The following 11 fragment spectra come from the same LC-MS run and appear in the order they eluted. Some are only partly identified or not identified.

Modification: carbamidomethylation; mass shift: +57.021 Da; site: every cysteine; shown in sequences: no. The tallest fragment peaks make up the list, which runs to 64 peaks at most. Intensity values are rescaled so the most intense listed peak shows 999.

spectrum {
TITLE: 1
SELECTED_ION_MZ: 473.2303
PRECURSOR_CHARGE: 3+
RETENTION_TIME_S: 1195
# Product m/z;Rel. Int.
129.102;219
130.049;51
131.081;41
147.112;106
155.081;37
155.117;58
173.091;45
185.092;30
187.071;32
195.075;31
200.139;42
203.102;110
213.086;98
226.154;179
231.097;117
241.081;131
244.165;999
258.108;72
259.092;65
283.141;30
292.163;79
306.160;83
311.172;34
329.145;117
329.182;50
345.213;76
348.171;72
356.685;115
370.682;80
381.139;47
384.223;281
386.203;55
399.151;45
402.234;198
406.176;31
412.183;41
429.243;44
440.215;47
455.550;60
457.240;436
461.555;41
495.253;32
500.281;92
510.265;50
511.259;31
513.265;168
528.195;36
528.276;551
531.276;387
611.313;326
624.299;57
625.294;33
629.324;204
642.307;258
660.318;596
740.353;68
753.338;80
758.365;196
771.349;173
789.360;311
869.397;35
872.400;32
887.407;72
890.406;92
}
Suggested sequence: KAEGAATEEEGTPK
Match confidence: confident
Other candidates: none found
Formula: C58H96N16O25; Precursor error: -2.9 ppm; Intensity explained: 88%; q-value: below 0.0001; Protein match: Brain acid soluble protein 1 (BASP1, P80723); Precursor neutral mass: 1416.669 Da
Peak labels:
129.102,y1-H2O
147.112,y1
155.081,internal AT-H2O
173.091,internal AT
185.092,b4-NH3^2
187.071,internal EG
200.139,b2
203.102,internal TE-CO
213.086,internal TE-H2O
226.154,y2-H2O
231.097,internal TE
241.081,internal EE-H2O
244.165,y2
258.108,internal AEG
259.092,internal EE
306.160,b7-H2O^2
311.172,b3-H2O
329.145,internal AEGA
329.182,b3
345.213,y3
370.682,b8-H2O^2
384.223,y4-H2O
386.203,b4
402.234,y4
429.243,a5
440.215,b5-NH3
457.240,b5
500.281,a6
510.265,b6-H2O
513.265,y5-H2O
528.276,b6
531.276,y5
611.313,b7-H2O
629.324,b7
642.307,y6-H2O
660.318,y6
740.353,b8-H2O
758.365,b8
771.349,y7-H2O
789.360,y7
869.397,b9-H2O
872.400,y8-H2O
887.407,b9
890.406,y8

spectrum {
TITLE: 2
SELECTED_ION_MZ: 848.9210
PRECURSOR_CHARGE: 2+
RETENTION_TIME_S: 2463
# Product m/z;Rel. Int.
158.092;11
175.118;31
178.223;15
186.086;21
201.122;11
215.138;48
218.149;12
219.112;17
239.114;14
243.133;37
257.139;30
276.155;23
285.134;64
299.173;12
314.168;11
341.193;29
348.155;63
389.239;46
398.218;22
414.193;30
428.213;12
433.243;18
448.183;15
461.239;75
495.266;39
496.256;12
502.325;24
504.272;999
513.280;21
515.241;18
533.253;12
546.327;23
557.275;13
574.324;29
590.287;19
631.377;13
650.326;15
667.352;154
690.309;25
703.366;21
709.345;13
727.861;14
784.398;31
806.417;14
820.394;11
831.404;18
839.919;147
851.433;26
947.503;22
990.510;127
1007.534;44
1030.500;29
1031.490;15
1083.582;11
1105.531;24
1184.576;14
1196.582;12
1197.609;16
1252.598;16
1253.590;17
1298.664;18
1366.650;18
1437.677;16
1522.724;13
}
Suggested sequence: ELANFDPSRPGPPSGR
Match confidence: confident
Other candidates: none found
Formula: C73H113N23O24; Precursor error: -3.2 ppm; Intensity explained: 73%; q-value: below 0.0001; Protein match: Lipolysis-stimulated lipoprotein receptor (LSR, Q86X29); Precursor neutral mass: 1695.827 Da
Peak labels:
158.092,y1-NH3
175.118,y1
186.086,internal AN
215.138,a2
243.133,b2
299.173,internal LAN
314.168,b3
341.193,internal PSR
398.218,y4-H2O
428.213,b4
448.183,internal ANFD
495.266,y5-H2O
496.256,y5-NH3
504.272,y10^2
513.280,y5
557.275,b5-H2O
650.326,y7-NH3
667.352,y7
690.309,b6
727.861,y14^2
784.398,y15^2
806.417,y8-NH3
839.919,precursor-H2O^2
990.510,y10-NH3
1007.534,y10
1030.500,b9
1105.531,y11-NH3
1184.576,b11
1252.598,y12-NH3
1366.650,y13-NH3
1437.677,y14-NH3
1522.724,b15

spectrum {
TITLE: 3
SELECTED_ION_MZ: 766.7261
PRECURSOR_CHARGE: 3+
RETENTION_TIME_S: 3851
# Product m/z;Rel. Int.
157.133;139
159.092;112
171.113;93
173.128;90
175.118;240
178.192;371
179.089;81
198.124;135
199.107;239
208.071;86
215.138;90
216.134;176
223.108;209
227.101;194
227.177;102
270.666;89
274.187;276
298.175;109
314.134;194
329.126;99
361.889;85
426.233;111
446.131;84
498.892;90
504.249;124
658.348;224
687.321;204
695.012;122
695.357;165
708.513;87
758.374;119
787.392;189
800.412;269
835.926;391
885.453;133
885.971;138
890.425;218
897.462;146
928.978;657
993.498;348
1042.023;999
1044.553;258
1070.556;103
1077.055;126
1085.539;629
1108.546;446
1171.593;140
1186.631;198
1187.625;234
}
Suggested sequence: KSPESVALIWERDEPGTEVR
Match confidence: confident
Other candidates: none found
Formula: C100H160N28O34; Precursor error: -3.8 ppm; Intensity explained: 56%; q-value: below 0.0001; Protein match: Acetyl-coenzyme A synthetase 2-like, mitochondrial (ACSS1, Q9NUB1); Precursor neutral mass: 2297.156 Da
Peak labels:
159.092,immonium W
171.113,internal VA
175.118,y1
198.124,b2-H2O
199.107,b2-NH3
216.134,b2
227.101,internal PE
274.187,y2
314.134,internal SPE
658.348,y6
687.321,y11^2
787.392,y7
800.412,y13^2
835.926,y14^2
885.453,y15^2
928.978,y16^2
993.498,y17^2
1042.023,y18^2
1085.539,y19^2

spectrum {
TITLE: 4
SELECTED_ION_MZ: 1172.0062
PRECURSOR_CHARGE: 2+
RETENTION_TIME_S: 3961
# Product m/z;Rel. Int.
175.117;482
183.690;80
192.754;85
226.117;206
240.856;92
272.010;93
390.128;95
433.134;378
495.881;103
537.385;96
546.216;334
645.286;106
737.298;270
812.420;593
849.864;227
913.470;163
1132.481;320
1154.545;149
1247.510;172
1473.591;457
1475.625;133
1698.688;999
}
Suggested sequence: DGMELVPQPEDSTAICQCHR
Match confidence: probable
Other candidates: none found
Formula: C94H151N29O35S3; Precursor error: -4.7 ppm; Intensity explained: 36%; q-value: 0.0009; Protein match: Protein O-glucosyltransferase 3 (POGLUT3, Q7Z4H8); Precursor neutral mass: 2341.998 Da
Peak labels:
175.117,y1
433.134,b4
546.216,b5
645.286,b6
849.864,y14^2
1132.481,y9
1247.510,y10

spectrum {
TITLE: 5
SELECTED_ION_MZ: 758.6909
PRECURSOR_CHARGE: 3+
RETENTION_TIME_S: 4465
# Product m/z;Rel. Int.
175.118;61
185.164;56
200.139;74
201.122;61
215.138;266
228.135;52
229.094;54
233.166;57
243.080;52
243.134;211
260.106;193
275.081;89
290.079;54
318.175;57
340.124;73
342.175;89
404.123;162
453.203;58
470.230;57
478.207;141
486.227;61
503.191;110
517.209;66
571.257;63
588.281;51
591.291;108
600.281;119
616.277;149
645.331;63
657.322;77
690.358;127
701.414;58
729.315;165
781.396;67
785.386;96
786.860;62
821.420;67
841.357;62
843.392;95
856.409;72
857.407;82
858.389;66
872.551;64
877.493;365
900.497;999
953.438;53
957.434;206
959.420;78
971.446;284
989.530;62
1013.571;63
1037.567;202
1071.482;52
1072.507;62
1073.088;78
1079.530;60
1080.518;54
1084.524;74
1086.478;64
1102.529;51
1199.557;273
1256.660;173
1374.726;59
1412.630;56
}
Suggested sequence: LEGGKGDQADLDVNCLQNNLT
Match confidence: probable
Other candidates: none found
Formula: C92H152N28O37S; Precursor error: -3.7 ppm; Intensity explained: 25%; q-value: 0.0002; Protein match: Chondroitin sulfate proteoglycan 5 (CSPG5, O95196); Precursor neutral mass: 2273.051 Da
Peak labels:
215.138,a2
243.134,b2
486.227,b10^2
600.281,b12^2
657.322,b7
785.386,b8
786.860,b15^2
843.392,b16^2
856.409,b9
953.438,b10-H2O
959.420,y8-NH3
971.446,b10
1084.524,b11
1199.557,b12

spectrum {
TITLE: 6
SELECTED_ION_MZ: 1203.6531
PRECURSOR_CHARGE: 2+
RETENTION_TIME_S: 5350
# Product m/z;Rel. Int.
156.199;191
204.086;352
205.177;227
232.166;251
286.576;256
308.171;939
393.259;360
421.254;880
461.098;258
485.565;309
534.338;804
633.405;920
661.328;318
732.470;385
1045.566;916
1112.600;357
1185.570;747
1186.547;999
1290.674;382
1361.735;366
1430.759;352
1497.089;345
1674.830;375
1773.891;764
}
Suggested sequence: LGHILVVDEADKAPTNVTCILK
Match confidence: probable
Other candidates: none found
Formula: C106H180N28O33S; Precursor error: -3.0 ppm; Intensity explained: 59%; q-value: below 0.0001; Protein match: von Willebrand factor A domain-containing protein 8 (VWA8, A3KMH1); Precursor neutral mass: 2405.292 Da
Peak labels:
308.171,b3
393.259,a4
421.254,b4
534.338,b5
633.405,b6
732.470,b7
1045.566,y9
1361.735,b13
1430.759,y13
1674.830,y15
1773.891,y16

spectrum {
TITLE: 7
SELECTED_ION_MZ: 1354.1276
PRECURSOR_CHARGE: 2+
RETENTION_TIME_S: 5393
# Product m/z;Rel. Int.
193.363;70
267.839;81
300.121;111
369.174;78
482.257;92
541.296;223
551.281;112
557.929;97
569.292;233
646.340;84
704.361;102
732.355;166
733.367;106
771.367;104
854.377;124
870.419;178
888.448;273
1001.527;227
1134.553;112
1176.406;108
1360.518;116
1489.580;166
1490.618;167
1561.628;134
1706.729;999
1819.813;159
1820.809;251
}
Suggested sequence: SPDVGLYGVIPECGETYHSDLAEAK
Match confidence: probable
Other candidates: none found
Formula: C118H179N29O42S; Precursor error: -2.8 ppm; Intensity explained: 71%; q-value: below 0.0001; Protein match: Ras GTPase-activating-like protein IQGAP1 (IQGAP1, P46940); Precursor neutral mass: 2706.241 Da
Peak labels:
300.121,b3
369.174,internal PDVG
482.257,internal PDVGL
541.296,a6
551.281,b6-H2O
569.292,b6
646.340,y6
704.361,a7
732.355,b7
733.367,y7
771.367,b8-H2O
888.448,b9
1001.527,b10
1706.729,y15
1819.813,y16
1820.809,y16 iso1

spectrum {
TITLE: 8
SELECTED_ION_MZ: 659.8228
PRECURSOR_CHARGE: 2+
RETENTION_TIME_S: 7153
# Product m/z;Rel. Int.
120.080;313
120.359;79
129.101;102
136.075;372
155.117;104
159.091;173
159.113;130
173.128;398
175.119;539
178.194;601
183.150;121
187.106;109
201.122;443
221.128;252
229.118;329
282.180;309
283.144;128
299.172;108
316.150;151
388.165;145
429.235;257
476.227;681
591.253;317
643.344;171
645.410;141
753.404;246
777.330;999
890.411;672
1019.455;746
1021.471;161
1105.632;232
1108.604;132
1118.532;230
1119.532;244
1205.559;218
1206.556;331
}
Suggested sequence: LSVEIWDWDR
Match confidence: confident
Other candidates: none found
Formula: C61H87N15O18; Precursor error: -3.3 ppm; Intensity explained: 65%; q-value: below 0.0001; Protein match: Protein kinase C alpha type (PRKCA, P17252); Precursor neutral mass: 1317.631 Da
Peak labels:
159.091,immonium W
159.113,internal SV-CO
173.128,a2
175.119,y1
187.106,internal SV
201.122,b2
229.118,internal VE
282.180,b3-H2O
316.150,internal SVE
429.235,b4
476.227,y3
591.253,y4
777.330,y5
890.411,y6
1019.455,y7
1118.532,y8
1119.532,y8 iso1
1205.559,y9

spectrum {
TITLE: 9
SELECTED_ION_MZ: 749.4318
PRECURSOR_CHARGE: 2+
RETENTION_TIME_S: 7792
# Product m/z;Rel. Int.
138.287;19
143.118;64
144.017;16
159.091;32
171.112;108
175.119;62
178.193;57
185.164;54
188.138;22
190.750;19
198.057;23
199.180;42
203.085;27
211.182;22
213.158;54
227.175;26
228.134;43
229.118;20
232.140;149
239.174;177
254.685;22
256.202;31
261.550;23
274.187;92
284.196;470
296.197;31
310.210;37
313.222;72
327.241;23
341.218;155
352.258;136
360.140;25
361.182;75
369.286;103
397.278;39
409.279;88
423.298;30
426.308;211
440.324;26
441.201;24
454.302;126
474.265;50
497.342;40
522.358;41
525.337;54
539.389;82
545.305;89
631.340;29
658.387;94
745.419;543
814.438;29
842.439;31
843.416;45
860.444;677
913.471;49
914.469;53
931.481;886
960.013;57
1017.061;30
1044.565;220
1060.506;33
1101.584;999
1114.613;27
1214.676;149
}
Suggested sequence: GLLLLCLWLPSGR
Match confidence: probable
Other candidates: none found
Formula: C70H116N18O16S; Precursor error: -3.1 ppm; Intensity explained: 31%; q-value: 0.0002; Protein match: Low-density lipoprotein receptor-related protein 11 (LRP11, Q86VZ4); Precursor neutral mass: 1496.849 Da
Peak labels:
143.118,a2
159.091,immonium W
171.112,b2
175.119,y1
232.140,y2
256.202,a3
284.196,b3
369.286,a4
397.278,b4
1101.584,y9
1214.676,y10

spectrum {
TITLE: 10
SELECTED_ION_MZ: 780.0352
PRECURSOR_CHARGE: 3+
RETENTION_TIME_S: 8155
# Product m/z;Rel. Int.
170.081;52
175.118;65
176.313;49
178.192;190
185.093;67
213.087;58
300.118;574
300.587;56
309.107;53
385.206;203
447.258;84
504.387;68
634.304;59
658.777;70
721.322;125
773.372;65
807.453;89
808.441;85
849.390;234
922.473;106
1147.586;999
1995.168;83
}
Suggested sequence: GTQAALCAFPMVELGASMEQAR
Match confidence: possible
Other candidates: none found
Precursor neutral mass: 2337.084 Da
Peak labels:
175.118,y1
634.304,y5
721.322,y6
773.372,b8
849.390,y8

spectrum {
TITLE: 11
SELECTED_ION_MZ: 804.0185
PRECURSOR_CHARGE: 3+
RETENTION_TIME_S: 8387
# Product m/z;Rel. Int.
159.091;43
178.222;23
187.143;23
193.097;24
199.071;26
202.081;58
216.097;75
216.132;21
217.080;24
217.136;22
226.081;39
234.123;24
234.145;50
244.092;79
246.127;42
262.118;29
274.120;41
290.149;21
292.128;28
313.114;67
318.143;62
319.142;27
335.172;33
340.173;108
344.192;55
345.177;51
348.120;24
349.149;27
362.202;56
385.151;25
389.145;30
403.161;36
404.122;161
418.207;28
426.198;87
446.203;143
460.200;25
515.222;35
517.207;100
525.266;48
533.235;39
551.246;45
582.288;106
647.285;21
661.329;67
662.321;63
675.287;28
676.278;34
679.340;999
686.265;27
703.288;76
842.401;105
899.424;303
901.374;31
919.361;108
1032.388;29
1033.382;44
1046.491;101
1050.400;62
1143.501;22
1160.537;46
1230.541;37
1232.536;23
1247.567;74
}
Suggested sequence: NECLWTDMLSNFGYPGYQSK
Match confidence: confident
Other candidates: none found
Formula: C107H152N26O34S2; Precursor error: -2.9 ppm; Intensity explained: 86%; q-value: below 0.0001; Protein match: Metalloproteinase inhibitor 3 (TIMP3, P35625); Precursor neutral mass: 2409.034 Da
Peak labels:
159.091,immonium W
199.071,internal TD-H2O
202.081,internal SN
216.097,a2
216.132,y2-H2O
217.080,internal TD
226.081,b2-H2O
234.123,internal NF-CO
234.145,y2
244.092,b2
246.127,internal CL-CO
262.118,internal NF
274.120,internal CL
292.128,internal YQ
318.143,internal GYP
319.142,internal NFG
340.173,y6^2
344.192,y3-H2O
345.177,y3-NH3
348.120,internal TDM
349.149,internal SNF
362.202,y3
385.151,internal ECL-H2O
403.161,internal ECL
404.122,b3
446.203,internal MLSN
460.200,internal CLW
517.207,b4
525.266,y4
533.235,internal PGYQS
582.288,y5
661.329,y6-H2O
675.287,a5
679.340,y6
686.265,b5-NH3
703.288,b5
842.401,y7
899.424,y8
919.361,b7
1032.388,b8-H2O
1033.382,b8-NH3
1046.491,y9
1050.400,b8
1143.501,y10-NH3
1160.537,y10
1230.541,y11-NH3
1247.567,y11

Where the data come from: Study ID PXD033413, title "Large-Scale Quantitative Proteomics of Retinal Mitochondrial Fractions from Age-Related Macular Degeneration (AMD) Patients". Sample: Homo sapiens. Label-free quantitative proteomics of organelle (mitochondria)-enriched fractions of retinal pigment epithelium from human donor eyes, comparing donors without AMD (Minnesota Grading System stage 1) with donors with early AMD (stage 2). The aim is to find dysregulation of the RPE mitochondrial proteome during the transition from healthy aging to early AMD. RPE pellets freeze/thawed, differential centrifugation to organelle-enriched fraction; surfactant cocktail extraction, precipitation, on-pellet tryptic digestion; nano-LC (65 cm C18, 180 min) Orbitrap Fusion Lumos DDA, HCD, 240k MS1 (IonStar label-free). Sample details: material: retinal pigment epithelium, organelle-enriched fraction; clinical group: early AMD (Minnesota Grading System stage 2). The digestion used trypsin. Acquisition was done on Orbitrap Fusion Lumos.